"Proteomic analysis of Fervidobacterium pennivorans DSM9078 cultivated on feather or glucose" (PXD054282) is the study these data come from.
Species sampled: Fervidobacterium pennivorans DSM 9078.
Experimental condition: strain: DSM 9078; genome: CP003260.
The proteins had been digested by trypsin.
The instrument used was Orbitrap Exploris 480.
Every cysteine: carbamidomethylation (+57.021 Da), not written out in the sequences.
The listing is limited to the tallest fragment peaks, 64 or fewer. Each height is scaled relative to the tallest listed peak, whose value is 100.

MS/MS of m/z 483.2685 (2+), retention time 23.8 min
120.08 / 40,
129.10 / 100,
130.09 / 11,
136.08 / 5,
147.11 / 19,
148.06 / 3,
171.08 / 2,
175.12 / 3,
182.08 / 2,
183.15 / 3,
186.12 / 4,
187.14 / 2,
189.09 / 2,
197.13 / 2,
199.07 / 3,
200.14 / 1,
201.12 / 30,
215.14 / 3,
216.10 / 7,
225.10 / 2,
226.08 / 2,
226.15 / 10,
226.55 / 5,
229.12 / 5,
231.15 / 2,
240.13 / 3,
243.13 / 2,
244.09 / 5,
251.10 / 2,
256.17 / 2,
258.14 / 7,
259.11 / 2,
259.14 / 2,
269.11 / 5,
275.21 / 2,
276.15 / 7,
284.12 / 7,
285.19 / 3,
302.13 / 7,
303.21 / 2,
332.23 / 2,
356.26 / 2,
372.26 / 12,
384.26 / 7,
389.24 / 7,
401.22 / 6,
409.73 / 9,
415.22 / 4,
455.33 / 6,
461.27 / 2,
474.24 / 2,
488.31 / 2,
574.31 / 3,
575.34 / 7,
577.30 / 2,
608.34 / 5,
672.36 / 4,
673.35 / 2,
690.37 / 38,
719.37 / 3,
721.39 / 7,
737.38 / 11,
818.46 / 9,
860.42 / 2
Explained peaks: 147.11 is y1, 276.15 is y2, 389.24 is y3, 488.31 is y4, 575.34 is y5, 690.37 is y6, 818.46 is y7, 409.73 is y7^2, 577.30 is b5, 129.10 is y1-H2O, 130.09 is y1-NH3, 258.14 is y2-H2O, 401.22 is y7-NH3^2, 259.14 is b2-NH3, 673.35 is b6-NH3, 284.12 is int DSV-H2O, 302.13 is int DSV, 415.22 is int DSVL, 120.08 is imm. F
Putative IDs:
* FKDSVLEK (0.99)
Calculated monoisotopic mass: 964.5229 Da | Explained intensity: 60% | Backbone bonds with an ion: 7 of 7 | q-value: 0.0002